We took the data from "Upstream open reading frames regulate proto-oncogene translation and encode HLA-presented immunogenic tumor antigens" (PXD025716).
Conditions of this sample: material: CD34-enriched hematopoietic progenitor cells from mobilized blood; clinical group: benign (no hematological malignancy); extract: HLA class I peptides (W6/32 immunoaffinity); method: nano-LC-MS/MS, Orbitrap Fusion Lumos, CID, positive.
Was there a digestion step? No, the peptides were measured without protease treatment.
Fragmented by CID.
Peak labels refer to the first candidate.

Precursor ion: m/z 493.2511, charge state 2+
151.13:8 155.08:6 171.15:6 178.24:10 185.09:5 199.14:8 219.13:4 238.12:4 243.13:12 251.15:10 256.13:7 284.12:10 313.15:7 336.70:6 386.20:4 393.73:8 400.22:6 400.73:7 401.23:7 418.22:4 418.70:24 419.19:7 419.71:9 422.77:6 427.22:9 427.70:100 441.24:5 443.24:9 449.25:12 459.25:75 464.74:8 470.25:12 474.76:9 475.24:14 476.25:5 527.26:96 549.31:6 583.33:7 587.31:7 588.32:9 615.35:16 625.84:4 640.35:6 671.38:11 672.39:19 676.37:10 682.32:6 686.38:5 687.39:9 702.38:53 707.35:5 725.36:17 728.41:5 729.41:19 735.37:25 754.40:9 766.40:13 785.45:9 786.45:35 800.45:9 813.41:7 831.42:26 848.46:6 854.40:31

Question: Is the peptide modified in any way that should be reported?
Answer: Nope.

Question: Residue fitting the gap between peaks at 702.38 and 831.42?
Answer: Gap of 129.04 observed, consistent with residue mass 129.04 for glutamate (E).

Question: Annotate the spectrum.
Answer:
  459.25 y4
  615.35 y5
  702.38 y6
  831.42 y7
  464.74 y8++
  155.08 b2
  284.12 b3
  527.26 b5
  725.36 b7
  854.40 b8
  427.70 b8++
  243.13 y2-H2O
  441.24 y4-H2O
  813.41 y7-H2O
  707.35 b7-H2O
  418.70 b8-H2O++
  419.19 b8-NH3++
  256.13 a3

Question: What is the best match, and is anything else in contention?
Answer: GPESRPTEL [high, 99%]

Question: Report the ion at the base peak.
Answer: m/z 427.70: b8++, the first 8 residues (GPESRPTE), charge 2+.